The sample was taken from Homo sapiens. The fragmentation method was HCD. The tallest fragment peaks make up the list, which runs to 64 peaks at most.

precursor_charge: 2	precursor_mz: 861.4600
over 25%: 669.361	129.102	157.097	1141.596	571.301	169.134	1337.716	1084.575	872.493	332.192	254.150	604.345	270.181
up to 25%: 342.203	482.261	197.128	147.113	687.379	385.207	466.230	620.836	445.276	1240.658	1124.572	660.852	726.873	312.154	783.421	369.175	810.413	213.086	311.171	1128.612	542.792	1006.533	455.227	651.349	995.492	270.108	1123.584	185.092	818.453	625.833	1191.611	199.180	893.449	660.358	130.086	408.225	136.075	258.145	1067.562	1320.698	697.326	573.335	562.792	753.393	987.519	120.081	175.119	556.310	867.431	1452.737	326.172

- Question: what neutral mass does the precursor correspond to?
  1720.905 Da, calculated as (m/z − 1.00728) × 2.

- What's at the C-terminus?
  Lysine [K].

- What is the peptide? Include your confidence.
  (carb)-ILDPVGPDGKNQLGQK (high, 99%)

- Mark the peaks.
  129.10 → a1
130.09 → y1-NH3
147.11 → y1
157.10 → b1
169.13 → PV-CO internal
185.09 → DP-CO internal
197.13 → PV internal
213.09 → DP internal
254.15 → PVG internal
258.15 → y2-NH3
270.11 → GPD internal
270.18 → b2
312.15 → DPV internal
326.17 → LDP internal
332.19 → y3
369.18 → DPVG internal
385.21 → b3
445.28 → y4
466.23 → PVGPD internal
482.26 → b4
542.79 → y10^2
556.31 → y5-NH3
562.79 → y11-NH3^2
571.30 → y11^2
573.34 → y5
620.84 → y12^2
660.36 → y13-H2O^2
660.85 → y13-NH3^2
669.36 → y13^2
687.38 → y6
726.87 → y14^2
783.42 → y15^2
872.49 → y8
987.52 → y9
1084.58 → y10
1123.58 → y11-H2O
1124.57 → y11-NH3
1141.60 → y11
1240.66 → y12
1320.70 → y13-NH3
1337.72 → y13
1452.74 → y14

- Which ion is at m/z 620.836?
  At m/z 620.836 the ion is y12^2, which denotes the last 12 residues (VGPDGKNQLGQK), charge 2+.

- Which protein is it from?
  Major vault protein (MVP, Q14764), residues 284 to 299.

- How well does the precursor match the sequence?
  Since the calculated m/z is 861.4627, the error works out to -3.1 ppm.

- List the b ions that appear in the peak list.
  b1, b2, b3 and b4.